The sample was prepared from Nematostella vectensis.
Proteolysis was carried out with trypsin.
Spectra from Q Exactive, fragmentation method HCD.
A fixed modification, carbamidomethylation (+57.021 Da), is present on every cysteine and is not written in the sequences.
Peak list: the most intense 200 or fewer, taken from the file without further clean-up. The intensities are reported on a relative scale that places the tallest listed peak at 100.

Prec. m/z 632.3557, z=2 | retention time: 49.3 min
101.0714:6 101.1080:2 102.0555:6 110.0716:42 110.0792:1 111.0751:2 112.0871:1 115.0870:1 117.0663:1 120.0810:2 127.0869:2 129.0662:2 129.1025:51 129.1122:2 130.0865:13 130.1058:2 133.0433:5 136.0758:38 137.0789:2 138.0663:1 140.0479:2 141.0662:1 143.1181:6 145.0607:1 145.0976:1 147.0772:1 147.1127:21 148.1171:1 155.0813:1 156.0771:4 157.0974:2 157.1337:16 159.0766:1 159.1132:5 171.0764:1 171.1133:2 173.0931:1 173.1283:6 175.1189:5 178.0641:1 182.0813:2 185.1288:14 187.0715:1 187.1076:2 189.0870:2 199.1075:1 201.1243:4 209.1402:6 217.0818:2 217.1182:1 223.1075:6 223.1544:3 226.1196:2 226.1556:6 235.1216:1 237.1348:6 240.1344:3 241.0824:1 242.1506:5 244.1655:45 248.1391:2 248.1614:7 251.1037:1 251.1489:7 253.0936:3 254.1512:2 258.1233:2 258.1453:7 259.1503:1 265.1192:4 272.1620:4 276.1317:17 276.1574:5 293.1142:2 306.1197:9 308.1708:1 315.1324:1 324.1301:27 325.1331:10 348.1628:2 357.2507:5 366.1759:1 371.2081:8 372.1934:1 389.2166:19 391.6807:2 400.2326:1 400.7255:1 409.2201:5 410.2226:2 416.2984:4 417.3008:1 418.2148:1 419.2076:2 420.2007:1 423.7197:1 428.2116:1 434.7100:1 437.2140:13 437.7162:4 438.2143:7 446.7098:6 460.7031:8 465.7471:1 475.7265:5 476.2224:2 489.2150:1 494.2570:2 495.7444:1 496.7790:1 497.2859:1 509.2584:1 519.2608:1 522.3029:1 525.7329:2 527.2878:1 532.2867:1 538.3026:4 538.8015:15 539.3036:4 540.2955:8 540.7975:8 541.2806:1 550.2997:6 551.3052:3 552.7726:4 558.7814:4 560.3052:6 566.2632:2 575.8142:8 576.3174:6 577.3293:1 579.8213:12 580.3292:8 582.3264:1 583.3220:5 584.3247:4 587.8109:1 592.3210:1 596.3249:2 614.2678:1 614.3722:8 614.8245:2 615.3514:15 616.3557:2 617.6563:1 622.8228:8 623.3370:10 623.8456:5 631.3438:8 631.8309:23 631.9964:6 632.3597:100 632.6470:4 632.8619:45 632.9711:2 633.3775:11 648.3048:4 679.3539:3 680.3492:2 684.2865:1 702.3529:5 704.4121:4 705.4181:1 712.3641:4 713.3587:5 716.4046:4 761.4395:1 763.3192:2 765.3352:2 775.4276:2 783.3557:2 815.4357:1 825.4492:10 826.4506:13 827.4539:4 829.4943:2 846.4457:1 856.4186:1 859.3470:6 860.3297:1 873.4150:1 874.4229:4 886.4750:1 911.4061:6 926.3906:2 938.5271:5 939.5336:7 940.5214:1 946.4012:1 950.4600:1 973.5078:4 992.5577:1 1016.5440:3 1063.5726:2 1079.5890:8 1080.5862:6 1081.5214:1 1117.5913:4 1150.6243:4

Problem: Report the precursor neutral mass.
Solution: The m/z less the proton mass (1.00728), all multiplied by 2, is 1262.697 Da.

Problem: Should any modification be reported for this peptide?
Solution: No, nothing to report.

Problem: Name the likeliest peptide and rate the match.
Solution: LASYLRPSQTK (prob. 99%)

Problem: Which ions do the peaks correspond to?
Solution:
| m/z | ion |
|---|---|
| 632.36 | parent(2+) |
| 129.10 | y1-H2O |
| 632.86 | parent(2+) 13C |
| 244.17 | a3 |
| 136.08 | Y immonium |
| 147.11 | y1 |
| 157.13 | a2 |
| 185.13 | b2 |
| 130.09 | y1-NH3 |
| 1079.59 | y9 |
| 540.30 | y9(2+) |
| 575.81 | y10(2+) |
| 540.80 | y9(2+) 13C |
| 248.16 | y2 |
| 101.07 | Q immonium |
| 576.32 | y10(2+) 13C |
| 550.30 | b10-H2O(2+) |
| 1080.59 | y9 13C |
| 560.31 | y5 |
| 704.41 | b6 |
| 716.40 | y6 |
| 1117.59 | b10 |
| 1150.62 | y10 |
| 272.16 | b3 |
| 1016.54 | b9 |
| 101.11 | K immonium |
| 130.11 | y1-H2O 13C |
| 129.11 | R immonium |
| 829.49 | y7 |
| 254.15 | b3-H2O |
| 137.08 | Y immonium 13C |
| 992.56 | y8 |
| 496.78 | y8(2+) |
| 705.42 | b6 13C |
| 112.09 | R-NH3 immonium |
| 148.12 | y1 13C |

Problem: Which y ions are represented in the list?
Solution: y1, y2, y5, y6, y7, y8, y9 and y10.